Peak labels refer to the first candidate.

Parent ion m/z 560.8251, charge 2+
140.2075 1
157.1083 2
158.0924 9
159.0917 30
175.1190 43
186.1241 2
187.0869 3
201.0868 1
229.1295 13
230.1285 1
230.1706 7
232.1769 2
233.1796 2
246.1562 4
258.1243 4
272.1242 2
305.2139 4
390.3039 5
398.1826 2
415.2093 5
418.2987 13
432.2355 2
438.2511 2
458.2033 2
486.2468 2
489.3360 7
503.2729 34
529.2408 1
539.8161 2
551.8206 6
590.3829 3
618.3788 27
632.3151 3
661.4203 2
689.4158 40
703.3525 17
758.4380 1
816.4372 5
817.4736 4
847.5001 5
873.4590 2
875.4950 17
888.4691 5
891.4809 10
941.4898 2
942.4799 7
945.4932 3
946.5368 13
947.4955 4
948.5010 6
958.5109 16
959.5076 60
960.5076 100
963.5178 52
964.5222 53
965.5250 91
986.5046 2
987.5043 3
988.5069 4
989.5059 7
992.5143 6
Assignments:
  157.1083 y1-H2O
  158.0924 y1-NH3
  159.0917 immonium W
  175.1190 y1
  229.1295 y2-NH3
  246.1562 y2
  272.1242 internal AEA
  305.2139 intact tag
  390.3039 a1
  415.2093 y3-NH3
  418.2987 b1
  432.2355 y3
  458.2033 internal AEAW
  486.2468 y4-NH3
  489.3360 b2
  503.2729 y4
  551.8206 precursor-H2O 2+
  590.3829 a3
  618.3788 b3
  632.3151 y5
  661.4203 a4
  689.4158 b4
  703.3525 y6
  847.5001 a5
  875.4950 b5
  946.5368 b6
Rank 1: [+304.2071]-IAEAWAR 99%
Molecular formula: C45[13C]7H82N12[15N]2O13; Error: -0.4 ppm; Share of listed intensity explained: 40%; Neutral mass: 1119.636 Da

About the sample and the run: In terms of species, the sample is from Mus musculus. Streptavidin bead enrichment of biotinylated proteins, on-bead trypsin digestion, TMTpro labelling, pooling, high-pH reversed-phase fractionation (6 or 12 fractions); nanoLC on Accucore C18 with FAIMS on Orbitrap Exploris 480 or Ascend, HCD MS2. The sample: extract: streptavidin-enriched biotinylated proteins; fraction: fraction 6. Digested with trypsin. Fragmentation = HCD.